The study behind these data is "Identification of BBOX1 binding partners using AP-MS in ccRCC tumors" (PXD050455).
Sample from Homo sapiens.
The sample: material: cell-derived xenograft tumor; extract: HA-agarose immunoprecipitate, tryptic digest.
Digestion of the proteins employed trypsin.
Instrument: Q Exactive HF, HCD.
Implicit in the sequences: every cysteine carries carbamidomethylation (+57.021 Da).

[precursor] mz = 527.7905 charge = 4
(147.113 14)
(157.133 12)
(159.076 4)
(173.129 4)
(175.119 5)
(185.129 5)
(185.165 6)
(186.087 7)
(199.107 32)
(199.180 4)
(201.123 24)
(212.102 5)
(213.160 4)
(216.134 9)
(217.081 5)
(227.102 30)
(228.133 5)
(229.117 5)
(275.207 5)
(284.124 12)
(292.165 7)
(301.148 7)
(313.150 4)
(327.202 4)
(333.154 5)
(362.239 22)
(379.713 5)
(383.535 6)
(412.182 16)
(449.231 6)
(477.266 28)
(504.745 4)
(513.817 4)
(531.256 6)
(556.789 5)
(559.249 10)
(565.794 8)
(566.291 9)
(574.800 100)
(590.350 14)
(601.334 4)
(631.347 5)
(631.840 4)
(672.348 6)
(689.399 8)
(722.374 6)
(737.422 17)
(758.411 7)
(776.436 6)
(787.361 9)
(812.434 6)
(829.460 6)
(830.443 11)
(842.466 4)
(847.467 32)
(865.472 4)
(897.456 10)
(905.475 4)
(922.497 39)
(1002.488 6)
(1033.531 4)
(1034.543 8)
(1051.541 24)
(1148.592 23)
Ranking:
1. YKVLNASAIPEGQFIDSKK (0.99)
PTMs: none; Theoretical neutral mass: 2107.1314 Da; Error: +0.7 ppm; Intensity explained: 83%; Cleavages seen: 14 of 18; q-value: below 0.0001; Precursor neutral mass: 2107.133 Da; Order taken from the database: Y1-K2, V3-A6
Peak annotations:
| m/z | ion |
|---|---|
| 147.113 | y1 |
| 275.207 | y2 |
| 362.239 | y3 |
| 477.266 | y4 |
| 590.350 | y5 |
| 737.422 | y6 |
| 865.472 | y7 |
| 922.497 | y8 |
| 1051.541 | y9 |
| 1148.592 | y10 |
| 574.800 | y10^2+ |
| 383.535 | y10^3+ |
| 631.347 | y11^2+ |
| 292.165 | b2 |
| 689.399 | b6 |
| 776.436 | b7 |
| 847.467 | b8 |
| 905.475 | y8-NH3 |
| 1033.531 | y9-H2O |
| 565.794 | y10-H2O^2+ |
| 566.291 | y10-NH3^2+ |
| 601.334 | b5-NH3 |
| 379.713 | b7-H2O^2+ |
| 829.460 | b8-H2O |
| 830.443 | b8-NH3 |
| 157.133 | AI-CO internal |
| 159.076 | AS internal |
| 185.129 | AI internal |
| 185.165 | VL-CO internal |
| 186.087 | NA internal |
| 199.107 | PE-CO internal |
| 201.123 | ID-CO internal |
| 213.160 | VL internal |
| 216.134 | SK internal |
| 227.102 | PE internal |
| 228.133 | LN internal |
| 229.117 | ID internal |
| 284.124 | PEG internal |
| 327.202 | VLN internal |
| 333.154 | GQF internal |
| 412.182 | PEGQ internal |
| 559.249 | PEGQF internal |